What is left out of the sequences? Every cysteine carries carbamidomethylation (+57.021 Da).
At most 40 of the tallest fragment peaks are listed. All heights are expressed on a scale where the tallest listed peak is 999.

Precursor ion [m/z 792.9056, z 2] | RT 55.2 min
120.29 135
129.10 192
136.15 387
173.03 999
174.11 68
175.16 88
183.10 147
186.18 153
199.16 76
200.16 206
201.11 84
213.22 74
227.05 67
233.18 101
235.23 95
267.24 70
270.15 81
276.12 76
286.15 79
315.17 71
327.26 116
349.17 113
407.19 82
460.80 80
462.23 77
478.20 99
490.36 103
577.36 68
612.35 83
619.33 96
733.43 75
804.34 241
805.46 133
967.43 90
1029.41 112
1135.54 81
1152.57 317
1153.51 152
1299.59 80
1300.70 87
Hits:
#1 KVVYENAYGQFIGP (confident)
Chemical formula: C75H109N17O21 | Precursor error: -1.1 ppm | Bonds covered: 9 of 13 | From protein: Thioredoxin reductase 1, cytoplasmic (TXNRD1, Q16881) | Protein positions: 274-287 | Species: Homo sapiens | Precursor neutral mass: 1583.797 Da | Termini: one end was not made by the enzyme | Order taken from the database: K1-V3, G9-Q10, G13-P14
Ions assigned: Y immonium (136.15), y2 (173.03), a2 (200.16), y3 (286.15), b3 (327.26), a4 (462.23), b4 (490.36), b5 (619.33), b6 (733.43), b7 (804.34), b7 iso1 (805.46), b8 (967.43), b10-NH3 (1135.54), b10 (1152.57), b10 iso1 (1153.51), b11 (1299.59)

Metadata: Biological source: Homo sapiens. Recorded for this sample: run type: fraction series; strain: HCCLM3; material: cultured cells; health: hepatocellular carcinoma; medium: DMEM with 10% fetal bovine serum; extract: whole-cell lysate tryptic peptides, high-pH reversed-phase fractionated; fraction: 4. The peptides result from digestion with trypsin. Acquisition: HCD on Q Exactive HF. Fragment tolerance: 0.5 m/z.